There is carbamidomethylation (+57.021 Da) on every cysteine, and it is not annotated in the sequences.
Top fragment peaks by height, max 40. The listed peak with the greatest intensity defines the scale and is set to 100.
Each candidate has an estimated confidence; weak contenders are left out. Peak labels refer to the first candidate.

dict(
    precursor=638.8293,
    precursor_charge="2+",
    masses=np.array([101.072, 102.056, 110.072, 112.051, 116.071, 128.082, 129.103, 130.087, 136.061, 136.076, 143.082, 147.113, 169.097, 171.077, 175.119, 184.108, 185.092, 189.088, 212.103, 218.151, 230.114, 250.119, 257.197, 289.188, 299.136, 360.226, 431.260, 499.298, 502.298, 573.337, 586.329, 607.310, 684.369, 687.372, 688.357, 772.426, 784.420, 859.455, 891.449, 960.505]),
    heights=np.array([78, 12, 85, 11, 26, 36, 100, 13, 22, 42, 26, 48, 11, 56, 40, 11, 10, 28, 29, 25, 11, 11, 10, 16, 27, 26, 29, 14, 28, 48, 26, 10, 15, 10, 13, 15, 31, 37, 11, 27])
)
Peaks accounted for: 101.07 is Imm-Q | 129.10 is y1-H2O | 130.09 is y1-NH3 | 147.11 is y1 | 171.08 is b2-H2O | 189.09 is b2 | 218.15 is y2 | 289.19 is y3 | 299.14 is b3-H2O | 360.23 is y4 | 431.26 is y5 | 502.30 is y6 | 573.34 is y7 | 684.37 is y8-NH3 | 772.43 is y9 | 859.46 is y10 | 960.51 is y11
Proposed peptide: STQTSAQAAAAAAK 0.99
Bonds covered: 11 of 13 | Protein match: PHD finger and BAH domain-containing protein (NCU07412, Q7S1G1) | Precursor neutral mass: 1275.644 Da | Order taken from the database: S1-T2, A6-Q7

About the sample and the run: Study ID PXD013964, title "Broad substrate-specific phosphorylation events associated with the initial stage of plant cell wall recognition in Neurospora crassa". Sample origin: Neurospora crassa. Experimental condition: strain: FGSC 2489; genotype: wild type; medium: Vogel's salts, pre-grown on 2% sucrose; treatment: cellobiose; dose: 0.5%; time: 2 minute. For digestion, trypsin was used. Measured on Q Exactive.